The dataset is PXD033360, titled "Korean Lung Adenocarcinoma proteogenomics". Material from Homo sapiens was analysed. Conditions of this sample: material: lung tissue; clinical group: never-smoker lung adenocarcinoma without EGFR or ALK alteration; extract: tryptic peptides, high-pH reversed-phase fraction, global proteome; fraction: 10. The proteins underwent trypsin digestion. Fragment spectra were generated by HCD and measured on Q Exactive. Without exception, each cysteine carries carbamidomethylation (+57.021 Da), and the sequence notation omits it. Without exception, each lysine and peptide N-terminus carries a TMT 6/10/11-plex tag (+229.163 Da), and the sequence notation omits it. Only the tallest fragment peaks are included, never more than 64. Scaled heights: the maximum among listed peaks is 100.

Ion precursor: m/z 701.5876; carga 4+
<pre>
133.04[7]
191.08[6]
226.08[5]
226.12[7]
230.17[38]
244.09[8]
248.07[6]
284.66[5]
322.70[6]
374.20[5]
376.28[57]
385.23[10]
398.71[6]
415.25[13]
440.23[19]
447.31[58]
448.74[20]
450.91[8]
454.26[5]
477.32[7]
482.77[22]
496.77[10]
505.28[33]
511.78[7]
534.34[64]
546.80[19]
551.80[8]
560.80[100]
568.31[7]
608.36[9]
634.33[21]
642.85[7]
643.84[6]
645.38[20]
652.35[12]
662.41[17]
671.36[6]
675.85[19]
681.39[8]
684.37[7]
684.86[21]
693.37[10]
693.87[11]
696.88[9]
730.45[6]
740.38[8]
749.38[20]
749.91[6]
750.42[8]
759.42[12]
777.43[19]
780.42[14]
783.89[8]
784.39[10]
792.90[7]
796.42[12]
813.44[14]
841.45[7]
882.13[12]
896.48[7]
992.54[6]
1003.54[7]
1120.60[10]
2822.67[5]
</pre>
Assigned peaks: y1 +K at 376.28, y2 +A at 447.31, y3 +S at 534.34, y4 +Q at 662.41, y5 +D at 777.43, b2 +SH at 454.26, b3 +N at 568.31, b3^2 at 284.66, b4 +L at 681.39, b5 +D at 796.42, b5^2 at 398.71, y4-NH3 at 645.38, y4-H2O^2 at 322.70, y5-H2O at 759.42, b7-CH4SO at 992.54, b8-CH4SO at 1120.60, immonium C(cam) at 133.04, tag ion at 230.17
Rank 1: SHNLDM[Oxidation]IQFTESCSMDQSAK
P(correct): 65%
Also possible: SHNLDMIQFTESCSM[Oxidation]DQSAK (25%)
The fragments leave the site open.
Species: Homo sapiens